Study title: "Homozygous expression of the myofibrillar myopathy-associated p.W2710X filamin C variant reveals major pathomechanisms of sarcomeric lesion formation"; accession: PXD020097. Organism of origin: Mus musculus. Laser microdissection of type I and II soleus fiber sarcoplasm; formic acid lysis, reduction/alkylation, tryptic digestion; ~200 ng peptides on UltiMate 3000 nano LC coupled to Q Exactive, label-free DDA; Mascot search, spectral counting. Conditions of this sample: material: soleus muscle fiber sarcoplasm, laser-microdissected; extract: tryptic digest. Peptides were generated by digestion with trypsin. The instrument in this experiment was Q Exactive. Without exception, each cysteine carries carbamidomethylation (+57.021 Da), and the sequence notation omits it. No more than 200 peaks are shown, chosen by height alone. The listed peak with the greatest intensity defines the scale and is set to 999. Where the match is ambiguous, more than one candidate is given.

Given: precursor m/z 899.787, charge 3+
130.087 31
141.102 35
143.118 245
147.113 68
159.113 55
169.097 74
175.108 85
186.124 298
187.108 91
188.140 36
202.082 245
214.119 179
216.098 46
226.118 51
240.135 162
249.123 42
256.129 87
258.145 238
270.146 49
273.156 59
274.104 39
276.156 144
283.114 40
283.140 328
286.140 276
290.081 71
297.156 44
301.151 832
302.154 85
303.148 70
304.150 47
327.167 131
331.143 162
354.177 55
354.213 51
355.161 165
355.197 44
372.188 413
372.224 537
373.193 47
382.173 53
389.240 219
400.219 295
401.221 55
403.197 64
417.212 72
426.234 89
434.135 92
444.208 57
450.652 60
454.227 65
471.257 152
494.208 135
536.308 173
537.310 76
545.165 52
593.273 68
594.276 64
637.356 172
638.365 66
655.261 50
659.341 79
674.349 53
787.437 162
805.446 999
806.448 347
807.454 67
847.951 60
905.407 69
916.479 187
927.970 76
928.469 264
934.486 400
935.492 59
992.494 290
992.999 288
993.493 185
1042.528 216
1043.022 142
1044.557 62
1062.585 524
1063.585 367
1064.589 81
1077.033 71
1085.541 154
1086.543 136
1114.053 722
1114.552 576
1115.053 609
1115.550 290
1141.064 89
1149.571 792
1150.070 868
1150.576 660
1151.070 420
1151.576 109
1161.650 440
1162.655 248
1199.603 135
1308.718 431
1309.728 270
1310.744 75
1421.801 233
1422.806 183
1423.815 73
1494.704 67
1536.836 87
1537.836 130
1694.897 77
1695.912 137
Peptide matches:
  VSNVAGSVECSADLFVKEPATFIEK	0.99
Elemental formula: C119H189N29O40S | Calculated mass: 2696.3367 Da | Matched intensity: 82% | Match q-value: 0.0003 | Taxon: Mus musculus | Stretches of unproven order: V1-S2, S7-V8, S11-A12, P19-A20
Peak assignments: 805.446 y7+, 1150.070 y21++ 13C, 301.151 b3+, 1149.571 y21++, 1114.053 y20++, 1150.576 y21++ 13C2, 1115.053 y20++ 13C2, 1114.552 y20++ 13C, 372.224 a4+, 1062.585 y9+, 1161.650 y10+, 1308.718 y11+, 1151.070 y21++ 13C3, 372.188 internal-SNVA, 934.486 y8+, 1063.585 y9+ 13C, 806.448 y7+ 13C, 283.140 b3-H2O+, 186.124 internal-NV-CO, 400.219 b4+, 1115.550 y20++ 13C3, 992.494 y17++, 992.999 y17++ 13C, 1309.728 y11+ 13C, 1162.655 y10+ 13C, 202.082 internal-SN, 258.145 y2-H2O+, 1421.801 y12+, 389.240 y3+, 916.479 y8-H2O+, 993.493 y17++ 13C2, 1422.806 y12+ 13C, 214.119 internal-NV, 536.308 y4+, 637.356 y5+, 787.437 y7-H2O+, 1085.541 y19++, 471.257 b5+, 276.156 y2+, 1695.912 y15+ 13C, 1537.836 y13+ 13C, 434.135 internal-CSAD, 187.108 b2+, 426.234 internal-KEPA, 1141.064 y21-NH3++, 1536.836 y13+, 302.154 b3+ 13C, 1064.589 y9+ 13C2, 659.341 internal-PATFIE, 1694.897 y15+, 537.310 y4+ 13C, 927.970 y16++, 169.097 b2-H2O+, 1423.815 y12+ 13C2, 417.212 internal-PATF, 290.081 internal-EC, 1077.033 y19-NH3++, 147.113 y1+, 807.454 y7+ 13C2, 638.365 y5+ 13C, 454.227 b5-NH3+, 847.951 y15++, 273.156 a3+, 935.492 y8+ 13C, 159.113 a2+, 401.221 b4+ 13C, 270.146 internal-PAT, 373.193 internal-SNVA 13C, 216.098 internal-AGS, 355.197 internal-KEP, 249.123 internal-TF, 274.104 internal-SAD, 130.087 y1-NH3+